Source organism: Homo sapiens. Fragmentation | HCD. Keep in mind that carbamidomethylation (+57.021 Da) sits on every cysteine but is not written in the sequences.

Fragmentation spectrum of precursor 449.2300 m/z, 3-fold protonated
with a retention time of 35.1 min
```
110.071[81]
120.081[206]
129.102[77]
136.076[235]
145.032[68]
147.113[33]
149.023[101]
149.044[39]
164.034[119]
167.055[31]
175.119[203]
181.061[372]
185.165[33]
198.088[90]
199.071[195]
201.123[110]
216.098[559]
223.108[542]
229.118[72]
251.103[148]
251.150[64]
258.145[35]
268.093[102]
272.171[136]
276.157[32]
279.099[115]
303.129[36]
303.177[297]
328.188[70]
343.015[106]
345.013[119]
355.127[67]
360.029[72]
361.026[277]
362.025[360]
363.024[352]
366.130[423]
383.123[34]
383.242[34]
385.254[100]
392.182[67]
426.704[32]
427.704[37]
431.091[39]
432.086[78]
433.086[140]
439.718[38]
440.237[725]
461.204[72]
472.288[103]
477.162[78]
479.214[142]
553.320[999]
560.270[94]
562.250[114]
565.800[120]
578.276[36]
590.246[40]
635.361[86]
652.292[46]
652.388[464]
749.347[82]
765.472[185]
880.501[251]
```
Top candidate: SQSYDLVIHQR
Estimated probability: 90%
Modified residues: none
Monoisotopic mass: 1344.6786 Da
Mass error: -7.7 ppm
Intensity explained: 62%
Backbone bonds with an ion: 9 of 10
Source protein: Zinc finger protein 544 (ZNF544, Q6NX49)
Protein positions: 390-400
Neutral mass: 1344.668 Da
Residues whose order the peaks leave open: S1-Q2
Assigned peaks:
* 110.071 = immonium H
* 136.076 = immonium Y
* 175.119 = y_1
* 198.088 = b_2-H2O
* 199.071 = b_2-NH3
* 201.123 = internal DL-CO
* 216.098 = b_2
* 223.108 = internal SY-CO
* 229.118 = internal DL
* 251.103 = internal SY
* 251.150 = internal IH
* 279.099 = internal YD
* 303.129 = b_3
* 303.177 = y_2
* 328.188 = internal DLV
* 366.130 = internal SYD
* 383.242 = y_6++
* 392.182 = internal YDL
* 440.237 = y_3
* 479.214 = internal SYDL
* 553.320 = y_4
* 565.800 = y_9++
* 635.361 = y_5-NH3
* 652.388 = y_5
* 765.472 = y_6
* 880.501 = y_7